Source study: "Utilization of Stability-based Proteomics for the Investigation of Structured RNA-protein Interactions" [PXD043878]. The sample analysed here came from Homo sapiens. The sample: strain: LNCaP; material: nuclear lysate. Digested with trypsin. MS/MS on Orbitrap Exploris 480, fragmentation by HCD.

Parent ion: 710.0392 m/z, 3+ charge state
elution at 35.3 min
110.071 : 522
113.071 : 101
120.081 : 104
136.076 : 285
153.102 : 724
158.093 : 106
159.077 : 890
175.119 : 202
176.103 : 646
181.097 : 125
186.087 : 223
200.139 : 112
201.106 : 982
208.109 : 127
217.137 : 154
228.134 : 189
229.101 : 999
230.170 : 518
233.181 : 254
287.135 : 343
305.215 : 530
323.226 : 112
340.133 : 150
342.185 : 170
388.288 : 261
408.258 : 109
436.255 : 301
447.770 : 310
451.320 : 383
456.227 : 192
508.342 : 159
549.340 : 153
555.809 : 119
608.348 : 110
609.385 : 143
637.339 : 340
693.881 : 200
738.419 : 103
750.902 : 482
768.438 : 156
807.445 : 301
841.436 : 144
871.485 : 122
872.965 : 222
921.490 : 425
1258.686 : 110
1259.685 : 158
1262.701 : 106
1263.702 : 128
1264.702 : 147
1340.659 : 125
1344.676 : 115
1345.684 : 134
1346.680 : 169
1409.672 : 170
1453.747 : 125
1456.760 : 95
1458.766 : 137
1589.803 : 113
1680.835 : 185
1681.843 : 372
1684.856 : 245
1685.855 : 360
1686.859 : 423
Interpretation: TGQPMINLYTDRETGK[TMTpro]
Assignment confidence: 0.99
PTMs: a TMTpro tag on K16 | Calculated mass: 2127.0955 Da | Matched intensity: 33% | From protein: RNA-binding protein FUS (FUS, P35637) | Organism: Homo sapiens | Measured neutral mass: 2127.096 Da
Fragment annotation: {"b2": 159.077, "intact tag": 305.215, "y10 2+": 750.902, "y13 2+": 921.490, "y1": 451.320, "b3": 287.135, "y8 2+": 637.339, "y5 2+": 447.770, "y11 2+": 807.445, "Y immonium": 136.076, "y12 2+": 872.965, "y9 2+": 693.881, "int PMIN": 456.227, "int PMI": 342.185, "y2": 508.342, "y3": 609.385, "y7 2+": 555.809}